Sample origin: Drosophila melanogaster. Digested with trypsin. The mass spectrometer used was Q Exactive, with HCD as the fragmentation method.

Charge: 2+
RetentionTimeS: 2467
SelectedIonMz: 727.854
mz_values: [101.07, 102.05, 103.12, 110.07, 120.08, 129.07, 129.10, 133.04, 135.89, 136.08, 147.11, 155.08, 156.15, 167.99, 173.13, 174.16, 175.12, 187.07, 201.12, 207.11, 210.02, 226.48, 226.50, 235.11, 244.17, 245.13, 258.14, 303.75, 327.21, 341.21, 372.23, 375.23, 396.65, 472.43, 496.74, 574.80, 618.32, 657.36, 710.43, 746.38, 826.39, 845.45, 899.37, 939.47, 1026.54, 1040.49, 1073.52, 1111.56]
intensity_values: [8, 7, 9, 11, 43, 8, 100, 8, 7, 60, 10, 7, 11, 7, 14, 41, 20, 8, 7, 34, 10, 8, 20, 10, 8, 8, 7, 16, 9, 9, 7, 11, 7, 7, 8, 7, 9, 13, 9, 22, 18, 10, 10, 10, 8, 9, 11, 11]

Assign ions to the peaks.
175.12 (y1); 375.23 (y3); 618.32 (y5); 746.38 (y6); 845.45 (y7); 1073.52 (y9); 235.11 (b2); 245.13 (y2-NH3); 207.11 (a2); 101.07 (imm Q); 120.08 (imm F); 136.08 (imm Y)

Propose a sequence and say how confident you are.
1) AYFNNVQQDISR [high, 99%]

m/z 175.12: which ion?
It is y1 at m/z 175.12: the last residue (R), charge 1+.

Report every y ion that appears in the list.
y1, y3, y5, y6, y7 and y9.